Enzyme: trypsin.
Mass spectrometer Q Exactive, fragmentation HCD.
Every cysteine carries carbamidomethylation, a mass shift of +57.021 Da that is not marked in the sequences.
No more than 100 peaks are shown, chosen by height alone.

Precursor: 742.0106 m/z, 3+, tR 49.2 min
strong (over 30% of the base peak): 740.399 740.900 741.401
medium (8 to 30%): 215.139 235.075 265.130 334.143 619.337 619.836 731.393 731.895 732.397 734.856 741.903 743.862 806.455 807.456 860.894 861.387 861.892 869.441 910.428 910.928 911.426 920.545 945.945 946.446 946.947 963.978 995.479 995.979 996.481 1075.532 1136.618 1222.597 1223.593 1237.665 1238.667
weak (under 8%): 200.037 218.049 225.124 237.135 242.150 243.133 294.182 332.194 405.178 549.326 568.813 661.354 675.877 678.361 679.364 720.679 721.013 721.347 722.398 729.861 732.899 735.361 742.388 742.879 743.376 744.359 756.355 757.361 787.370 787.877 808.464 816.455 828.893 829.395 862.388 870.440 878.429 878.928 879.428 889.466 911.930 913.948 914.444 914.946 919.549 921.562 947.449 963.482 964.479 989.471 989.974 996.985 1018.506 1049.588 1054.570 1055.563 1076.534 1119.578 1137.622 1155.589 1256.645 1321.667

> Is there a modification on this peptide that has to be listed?
Yes (oxidation on M2 and oxidation on M6).

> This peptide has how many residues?
20 residues.

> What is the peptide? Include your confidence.
SM(ox)VAVM(ox)DSDTTGKLGFEEFK - secure, 99%

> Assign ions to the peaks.
294.182 is y2 | 756.355 is y6 | 869.441 is y7 | 1054.570 is y9 | 1155.589 is y10 | 1256.645 is y11 | 729.861 is y13++ | 787.370 is y14++ | 860.894 is y15++ | 910.428 is y16++ | 945.945 is y17++ | 995.479 is y18++ | 235.075 is b2 | 334.143 is b3 | 405.178 is b4 | 828.893 is y15-CH4SO++ | 878.429 is y16-CH4SO++ | 913.948 is y17-CH4SO++ | 963.482 is y18-CH4SO++ | 720.679 is precursor-CH4SO+++ | 721.013 is precursor-CH4SO+++ isotope | 721.347 is precursor-CH4SO+++ 2nd isotope | 757.361 is y6 isotope | 787.877 is y14++ isotope | 829.395 is y15-CH4SO++ isotope | 870.440 is y7 isotope | 878.928 is y16-CH4SO++ isotope | 879.428 is y16-CH4SO++ 2nd isotope | 910.928 is y16++ isotope | 911.426 is y16++ 2nd isotope | 911.930 is y16++ 3rd isotope | 914.444 is y17-CH4SO++ isotope | 914.946 is y17-CH4SO++ 2nd isotope | 946.446 is y17++ isotope | 946.947 is y17++ 2nd isotope | 947.449 is y17++ 3rd isotope | 963.978 is y18-CH4SO++ isotope | 964.479 is y18-CH4SO++ 2nd isotope | 995.979 is y18++ isotope | 996.481 is y18++ 2nd isotope | 996.985 is y18++ 3rd isotope

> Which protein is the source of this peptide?
Calpain small subunit 1 (CAPNS1, P04632), residues 146 to 165.

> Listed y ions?
y2, y6, y7, y9, y10, y11, y13, y14, y15, y16, y17 and y18.

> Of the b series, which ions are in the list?
b2, b3 and b4.

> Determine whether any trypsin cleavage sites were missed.
1 left uncut: after K13.